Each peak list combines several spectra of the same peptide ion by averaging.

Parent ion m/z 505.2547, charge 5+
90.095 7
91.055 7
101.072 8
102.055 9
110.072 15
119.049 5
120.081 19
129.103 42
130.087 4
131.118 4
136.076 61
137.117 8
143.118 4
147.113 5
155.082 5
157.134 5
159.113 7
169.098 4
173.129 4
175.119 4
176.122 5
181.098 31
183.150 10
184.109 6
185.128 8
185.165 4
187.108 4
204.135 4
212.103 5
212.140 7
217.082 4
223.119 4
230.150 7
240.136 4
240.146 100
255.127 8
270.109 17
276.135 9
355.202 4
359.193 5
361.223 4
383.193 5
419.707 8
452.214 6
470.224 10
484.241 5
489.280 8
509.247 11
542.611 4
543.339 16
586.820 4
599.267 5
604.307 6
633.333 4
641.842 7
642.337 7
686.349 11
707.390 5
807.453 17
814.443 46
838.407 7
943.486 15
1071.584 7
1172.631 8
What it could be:
- M[Oxidation]PGELSEYSVIQTKEPLDREGK (90%)
Mods: oxidation on M1
Molecular formula: C108H176N28O39S
Theoretical neutral mass: 2521.2370 Da
Backbone bonds with an ion: 9 of 21
Peak assignments:
ion	m/z
y1	147.113
y2	204.135
y4	489.280
y5	604.307
y7	814.443
y8	943.486
y9	1071.584
y10	1172.631
y10 2+	586.820
y12 2+	707.390
y1-H2O	129.103
y1-NH3	130.087
y2-NH3	187.108
y11-H2O 2+	641.842
y11-NH3 2+	642.337
b2-CH4SO	181.098
KEP internal	355.202
TKE internal	359.193
PGELS internal	484.241
imm(Q)	101.072
imm(E)	102.055
imm(Y)	136.076

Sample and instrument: Species of origin: Escherichia coli. The data were collected using HCD fragmentation.